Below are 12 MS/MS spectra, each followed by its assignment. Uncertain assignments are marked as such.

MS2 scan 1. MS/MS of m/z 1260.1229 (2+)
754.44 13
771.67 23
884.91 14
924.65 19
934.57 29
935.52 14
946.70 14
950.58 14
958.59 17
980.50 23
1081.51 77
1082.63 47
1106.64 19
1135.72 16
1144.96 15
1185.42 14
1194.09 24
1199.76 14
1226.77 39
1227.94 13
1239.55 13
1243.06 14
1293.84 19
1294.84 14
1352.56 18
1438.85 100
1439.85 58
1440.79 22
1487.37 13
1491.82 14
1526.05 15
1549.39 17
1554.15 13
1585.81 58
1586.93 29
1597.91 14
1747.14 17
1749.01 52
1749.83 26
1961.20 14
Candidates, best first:
1. KGDVEEIYFPDFEDYILLWK (0.90)
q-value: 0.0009
Protein match: Uncharacterized N-acetyltransferase SAV1176 (SAV1176, Q931T2)
Residues: 65-84
Neutral mass: 2518.231 Da
Peak labels:
y11+	1438.85
b9+	1081.51
y12+	1585.81
y11+ isotope	1439.85
y13+	1749.01
b9+ isotope	1082.63
y9+	1226.77
y12+ isotope	1586.93
b8+	934.57
y13+ isotope	1749.83
b7+	771.67
b12+	1440.79
b15++	924.65
b11+	1293.84
b11+ isotope	1294.84
b8+ isotope	935.52
y7+	950.58
y9+ isotope	1227.94
b7-NH3+	754.44

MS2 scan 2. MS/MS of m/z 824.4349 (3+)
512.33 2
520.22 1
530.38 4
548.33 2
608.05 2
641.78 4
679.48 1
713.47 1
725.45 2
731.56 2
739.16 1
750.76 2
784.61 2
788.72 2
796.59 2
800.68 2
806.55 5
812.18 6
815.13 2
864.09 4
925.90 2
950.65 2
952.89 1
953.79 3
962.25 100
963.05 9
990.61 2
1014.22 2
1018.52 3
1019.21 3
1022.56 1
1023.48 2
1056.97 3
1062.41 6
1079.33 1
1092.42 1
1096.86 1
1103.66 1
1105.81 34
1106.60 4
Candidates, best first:
1. VGKGVANGAIAGLNGMIDGINSLSDK (0.55)
Neutral mass: 2470.283 Da
Peak labels:
b21++	962.25
b24++	1105.81
b23++	1062.41

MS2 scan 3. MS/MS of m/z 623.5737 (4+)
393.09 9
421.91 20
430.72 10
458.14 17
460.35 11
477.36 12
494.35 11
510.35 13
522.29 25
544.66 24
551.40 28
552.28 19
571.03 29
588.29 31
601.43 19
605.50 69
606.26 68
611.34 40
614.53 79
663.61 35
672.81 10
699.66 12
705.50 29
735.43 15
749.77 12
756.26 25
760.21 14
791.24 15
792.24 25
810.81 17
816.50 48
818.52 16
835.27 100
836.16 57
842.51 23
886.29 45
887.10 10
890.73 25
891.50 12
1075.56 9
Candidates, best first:
1. AHIEAWEKEHGTIEPGTFVALR (0.90)
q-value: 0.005
Protein match: Uncharacterized protein (NWMN_0347, A0A0H3K6W6)
Residues: 111-132
Neutral mass: 2490.266 Da
Peak labels:
y5+	605.50
b14++	816.50
b5+	522.29
y8-H2O+	842.51
y13++	699.66

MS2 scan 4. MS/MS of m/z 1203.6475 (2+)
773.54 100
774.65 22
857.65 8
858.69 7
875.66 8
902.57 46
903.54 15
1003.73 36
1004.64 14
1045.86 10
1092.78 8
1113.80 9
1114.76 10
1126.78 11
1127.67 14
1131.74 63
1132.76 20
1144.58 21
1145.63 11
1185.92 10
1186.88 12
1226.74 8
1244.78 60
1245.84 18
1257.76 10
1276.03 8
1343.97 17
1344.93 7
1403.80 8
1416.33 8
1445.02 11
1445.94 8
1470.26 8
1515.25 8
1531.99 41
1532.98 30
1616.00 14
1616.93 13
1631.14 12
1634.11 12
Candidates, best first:
1. TTIAQNFVSTVIQTEPSTSLIR (0.90)
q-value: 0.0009
Protein match: Methionine import ATP-binding protein MetN 1 (metN1, Q99WE1)
Residues: 234-255
Neutral mass: 2405.280 Da
Peak labels:
y7+	773.54
y10+	1131.74
y11+	1244.78
y8+	902.57
y14+	1531.99
y9+	1003.73
y14+ isotope	1532.98
y7+ isotope	774.65
y10+ isotope	1132.76
y11+ isotope	1245.84
y12+	1343.97
y8+ isotope	903.54
y9+ isotope	1004.64
b15-H2O+	1616.00
b15+	1634.11
y15+	1631.14
y13+	1445.02
y10-NH3+	1114.76
b12-H2O+	1257.76
y10-H2O+	1113.80
y11-H2O+	1226.74
b13+	1403.80
b12+	1276.03
y13+ isotope	1445.94
b8-H2O+	857.65
b8+	875.66
y12+ isotope	1344.93

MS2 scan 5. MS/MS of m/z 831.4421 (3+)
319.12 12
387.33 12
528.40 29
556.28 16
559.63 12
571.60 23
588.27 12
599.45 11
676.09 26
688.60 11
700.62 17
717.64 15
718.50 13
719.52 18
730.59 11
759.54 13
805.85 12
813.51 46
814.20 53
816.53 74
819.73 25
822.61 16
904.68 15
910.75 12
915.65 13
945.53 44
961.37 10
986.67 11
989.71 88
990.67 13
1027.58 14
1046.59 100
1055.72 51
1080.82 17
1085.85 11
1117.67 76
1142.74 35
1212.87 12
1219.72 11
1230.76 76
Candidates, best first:
1. VLMLENSTYSVISPEGAAALLWK (0.60)
Neutral mass: 2491.304 Da
Peak labels:
y10+	1055.72
y11+	1142.74
y10++	528.40
b12++	676.09
b13++	719.52
b21++	1080.82
b6+	700.62
y4+	559.63
b11-H2O+	1219.72

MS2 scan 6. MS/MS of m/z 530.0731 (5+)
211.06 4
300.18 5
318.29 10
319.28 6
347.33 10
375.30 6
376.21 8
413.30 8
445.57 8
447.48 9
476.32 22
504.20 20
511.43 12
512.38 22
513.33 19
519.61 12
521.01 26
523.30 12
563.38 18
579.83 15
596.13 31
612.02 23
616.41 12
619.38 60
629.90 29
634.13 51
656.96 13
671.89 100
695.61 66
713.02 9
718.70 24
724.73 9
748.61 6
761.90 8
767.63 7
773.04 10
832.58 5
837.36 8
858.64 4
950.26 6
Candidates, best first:
1. IAELDKQIDHDQHELLNASELSK (0.90)
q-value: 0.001
Neutral mass: 2645.329 Da
Peak labels:
b17+++	671.89
y6+ or b16+++	634.13
b15+++	596.13
y11-H2O++	612.02
y4+	476.32
y5+	563.38
y6-H2O+	616.41
y3+	347.33
b19+++	724.73
b14++	837.36
b20+++	767.63
y7+	748.61
b16++	950.26

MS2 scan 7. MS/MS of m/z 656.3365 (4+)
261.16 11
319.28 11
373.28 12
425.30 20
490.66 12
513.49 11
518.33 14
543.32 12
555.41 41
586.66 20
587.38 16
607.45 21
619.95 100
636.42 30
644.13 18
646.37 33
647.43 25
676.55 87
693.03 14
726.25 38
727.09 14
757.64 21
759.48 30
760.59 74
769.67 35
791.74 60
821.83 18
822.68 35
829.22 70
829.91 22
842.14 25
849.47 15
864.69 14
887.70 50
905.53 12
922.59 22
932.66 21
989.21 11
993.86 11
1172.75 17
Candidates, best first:
1. HIDRDVIMEELVSYYLKEQNK (0.99)
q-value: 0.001
Protein match: UPF0297 protein NWMN_1518 (NWMN_1518, A6QHF8)
Residues: 66-86
Neutral mass: 2621.317 Da
Peak labels:
b10++	619.95
b11++	676.55
b13-H2O++	760.59
y20+++	829.22
y19+++	791.74
y14++	887.70
b9++	555.41
b12++	726.25
b13++	769.67
y5+	646.37
y6+	759.48
y10++	636.42
b14-H2O++	842.14
y7+	922.59
b15++	932.66
y12++	757.64
b7++	425.30
y13++	821.83
y9+	1172.75
b7+	849.47
y4+	518.33
y11++	693.03
y7-NH3+	905.53
b8++	490.66
y8++	543.32
b5++	319.28
b13+++	513.49
y16++	993.86
b16++	989.21
y2+	261.16

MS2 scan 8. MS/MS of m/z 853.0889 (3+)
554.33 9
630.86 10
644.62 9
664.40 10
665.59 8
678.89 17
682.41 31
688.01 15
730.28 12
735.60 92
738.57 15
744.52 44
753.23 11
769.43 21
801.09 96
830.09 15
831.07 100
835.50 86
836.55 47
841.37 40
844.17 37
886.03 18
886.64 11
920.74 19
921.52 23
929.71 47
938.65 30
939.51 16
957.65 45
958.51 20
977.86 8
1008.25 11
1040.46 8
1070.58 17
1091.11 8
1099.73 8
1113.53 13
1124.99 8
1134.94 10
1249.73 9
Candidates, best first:
1. LHLNDLHDSEISLISTSGTFSDR (0.99)
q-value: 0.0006
Protein match: UPF0355 protein SAV0387 (SAV0387, Q99WJ2)
Residues: 38-60
Neutral mass: 2556.245 Da
Peak labels:
b14++	801.09
b13-H2O++	735.60
b15-H2O++	835.50
b17-H2O++	929.71
y9+	957.65
b13++	744.52
y6+	682.41
b17++	938.65
y7+	769.43
b16-H2O++	886.03
b12-H2O++ or b19+++	678.89
y10+	1070.58
b12++	688.01
b21++	1134.94
y6-H2O+	664.40
b11++	644.62
y19++	1040.46
b20++	1091.11

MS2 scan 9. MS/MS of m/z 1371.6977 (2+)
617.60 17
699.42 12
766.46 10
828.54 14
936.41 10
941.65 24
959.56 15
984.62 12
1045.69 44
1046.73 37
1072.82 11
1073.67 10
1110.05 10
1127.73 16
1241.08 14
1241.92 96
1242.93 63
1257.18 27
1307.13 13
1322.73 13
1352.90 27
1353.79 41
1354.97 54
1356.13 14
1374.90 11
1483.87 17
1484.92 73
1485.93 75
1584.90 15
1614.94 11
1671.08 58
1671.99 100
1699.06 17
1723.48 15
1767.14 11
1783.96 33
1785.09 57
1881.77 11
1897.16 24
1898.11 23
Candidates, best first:
1. TEAGGDALMILSVDQPVSNNIIDELK (0.90)
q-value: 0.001
Protein match: D-3-phosphoglycerate dehydrogenase (serA, A0A0H3KDB7)
Residues: 492-517
Neutral mass: 2741.381 Da
Peak labels:
y11+	1241.92
y13+ isotope	1485.93
y13+	1484.92
y11+ isotope	1242.93
y15+	1671.08
b18+	1785.09
y9+	1045.69
y16+	1783.96
y12-NH3+	1352.90
y17+	1897.16
b10-H2O+ or y8-NH3+	941.65
y17+ isotope	1898.11
b15-H2O+	1483.87
y5+	617.60
y10-NH3+	1127.73
b10+	959.56
b9-H2O+	828.54
b18-H2O+ or y16-NH3+	1767.14
b11+	1072.82

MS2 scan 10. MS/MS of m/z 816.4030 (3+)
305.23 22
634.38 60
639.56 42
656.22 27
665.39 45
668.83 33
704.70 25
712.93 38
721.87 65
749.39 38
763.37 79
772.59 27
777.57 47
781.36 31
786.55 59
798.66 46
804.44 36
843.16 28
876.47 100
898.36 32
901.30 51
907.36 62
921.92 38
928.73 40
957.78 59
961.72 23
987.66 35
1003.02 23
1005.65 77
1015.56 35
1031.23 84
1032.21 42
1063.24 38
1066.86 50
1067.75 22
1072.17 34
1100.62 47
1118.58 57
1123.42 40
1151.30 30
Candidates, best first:
1. GHIGDSAETLYNALELEDTLGTK (0.90)
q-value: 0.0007
Protein match: Oligopeptidase F (NWMN_0870, A0A0H3KBV6)
Residues: 50-72
Neutral mass: 2446.187 Da
Peak labels:
y8+	876.47
y7+	763.37
y9+	1005.65
b14++	721.87
b17++	907.36
y6+	634.38
b15++	786.55
y10+	1118.58
b21++	1100.62
b13++	665.39
b19++	1015.56
b20++	1072.17
b22++	1151.30
b16++	843.16
b13-H2O++	656.22
y3+	305.23

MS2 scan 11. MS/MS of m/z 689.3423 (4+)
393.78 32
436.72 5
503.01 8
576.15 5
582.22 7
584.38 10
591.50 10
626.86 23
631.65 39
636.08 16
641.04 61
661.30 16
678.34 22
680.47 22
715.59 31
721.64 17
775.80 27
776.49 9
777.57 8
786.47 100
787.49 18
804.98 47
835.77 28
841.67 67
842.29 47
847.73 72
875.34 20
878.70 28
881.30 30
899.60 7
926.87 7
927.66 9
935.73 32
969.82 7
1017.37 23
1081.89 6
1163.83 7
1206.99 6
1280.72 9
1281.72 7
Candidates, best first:
1. ITQSYEYNSDNTHILTVEEIKEK (0.90)
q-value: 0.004
Protein match: UDP-glucose 4-epimerase (capE, A0A0H3K6B9)
Residues: 301-323
Neutral mass: 2753.340 Da
Peak labels:
y21+++	847.73
y20+++	804.98
y16++	935.73
y22+++ or b15-H2O++	881.30
y15++	878.70
y17++	1017.37
y17+++	678.34
y18+++	721.64
y18++	1081.89
y20++	1206.99
b5-NH3+	576.15

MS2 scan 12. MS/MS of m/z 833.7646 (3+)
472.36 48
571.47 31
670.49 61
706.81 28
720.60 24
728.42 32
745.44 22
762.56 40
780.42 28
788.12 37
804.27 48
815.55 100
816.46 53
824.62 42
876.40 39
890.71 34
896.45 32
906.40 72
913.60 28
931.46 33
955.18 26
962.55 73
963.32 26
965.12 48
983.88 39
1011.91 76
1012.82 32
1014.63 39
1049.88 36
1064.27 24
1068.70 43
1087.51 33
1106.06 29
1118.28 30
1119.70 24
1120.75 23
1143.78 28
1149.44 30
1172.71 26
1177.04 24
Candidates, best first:
1. DC[Carbamidomethyl]GDLALWAGLSVGAETIVVPEVK (0.90)
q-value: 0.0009
Protein match: ATP-dependent 6-phosphofructokinase (pfkA, A6QHN3)
Residues: 174-197
Neutral mass: 2498.272 Da
Peak labels:
y6+	670.49
b19++	965.12
y4+	472.36
b20++	1014.63
b8+	931.46
y5+	571.47
b8-H2O+	913.60
b11+	1172.71
b23++	1177.04
b7+	745.44

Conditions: The sample was obtained from Staphylococcus aureus subsp. aureus str. Newman. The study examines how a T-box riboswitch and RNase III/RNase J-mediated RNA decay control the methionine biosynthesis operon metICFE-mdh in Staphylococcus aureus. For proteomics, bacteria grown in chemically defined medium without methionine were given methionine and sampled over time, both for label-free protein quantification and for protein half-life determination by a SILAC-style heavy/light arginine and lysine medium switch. Proteolysis was carried out with trypsin. Fragment tolerance: 0.5 m/z.